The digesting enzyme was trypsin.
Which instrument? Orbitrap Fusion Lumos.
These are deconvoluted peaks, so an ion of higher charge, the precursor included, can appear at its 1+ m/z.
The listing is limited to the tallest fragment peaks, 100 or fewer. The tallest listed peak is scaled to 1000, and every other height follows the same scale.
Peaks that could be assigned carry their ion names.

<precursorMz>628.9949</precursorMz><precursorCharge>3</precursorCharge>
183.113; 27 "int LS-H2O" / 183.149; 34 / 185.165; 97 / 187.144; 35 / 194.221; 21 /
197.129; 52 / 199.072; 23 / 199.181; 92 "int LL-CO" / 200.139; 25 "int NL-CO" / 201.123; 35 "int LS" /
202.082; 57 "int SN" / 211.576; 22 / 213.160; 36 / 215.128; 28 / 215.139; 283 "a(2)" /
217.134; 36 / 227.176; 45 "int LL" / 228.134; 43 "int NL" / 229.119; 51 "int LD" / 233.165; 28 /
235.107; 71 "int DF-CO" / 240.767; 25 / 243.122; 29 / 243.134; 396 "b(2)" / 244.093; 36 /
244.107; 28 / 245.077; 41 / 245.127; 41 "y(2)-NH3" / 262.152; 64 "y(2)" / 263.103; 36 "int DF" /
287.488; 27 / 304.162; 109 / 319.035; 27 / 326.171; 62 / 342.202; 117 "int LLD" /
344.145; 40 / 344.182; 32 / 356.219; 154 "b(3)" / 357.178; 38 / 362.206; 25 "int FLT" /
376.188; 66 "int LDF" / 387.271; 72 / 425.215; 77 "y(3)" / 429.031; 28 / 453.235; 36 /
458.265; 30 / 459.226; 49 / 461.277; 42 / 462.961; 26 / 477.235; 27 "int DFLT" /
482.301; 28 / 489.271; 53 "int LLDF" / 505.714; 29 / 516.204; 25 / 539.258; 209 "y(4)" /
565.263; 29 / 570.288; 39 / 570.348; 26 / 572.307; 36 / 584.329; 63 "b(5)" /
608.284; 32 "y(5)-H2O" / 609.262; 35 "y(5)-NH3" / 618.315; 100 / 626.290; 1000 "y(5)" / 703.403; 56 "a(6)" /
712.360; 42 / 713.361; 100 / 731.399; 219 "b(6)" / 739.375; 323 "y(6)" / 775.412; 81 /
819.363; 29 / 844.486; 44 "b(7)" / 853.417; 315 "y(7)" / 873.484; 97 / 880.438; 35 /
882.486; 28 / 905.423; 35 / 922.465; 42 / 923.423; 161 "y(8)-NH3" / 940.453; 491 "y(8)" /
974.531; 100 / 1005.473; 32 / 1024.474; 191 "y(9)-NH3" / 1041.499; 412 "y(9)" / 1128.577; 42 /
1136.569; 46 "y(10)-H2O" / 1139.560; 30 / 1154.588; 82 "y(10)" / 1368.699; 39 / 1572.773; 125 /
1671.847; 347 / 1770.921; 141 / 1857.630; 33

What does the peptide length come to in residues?
Residue count: 16.

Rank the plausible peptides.
1) LELLDFLTSNLSNYSR (0.99)

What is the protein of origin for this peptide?
Nucleoporin NUP192 (NUP192, P47054), residues 1000 to 1015.

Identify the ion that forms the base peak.
m/z 626.290 is assigned as y(5), that is, the last 5 residues (SNYSR), charge 1+.

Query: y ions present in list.
y2, y3, y4, y5, y6, y7, y8, y9 and y10.

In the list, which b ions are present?
b2, b3, b5, b6 and b7.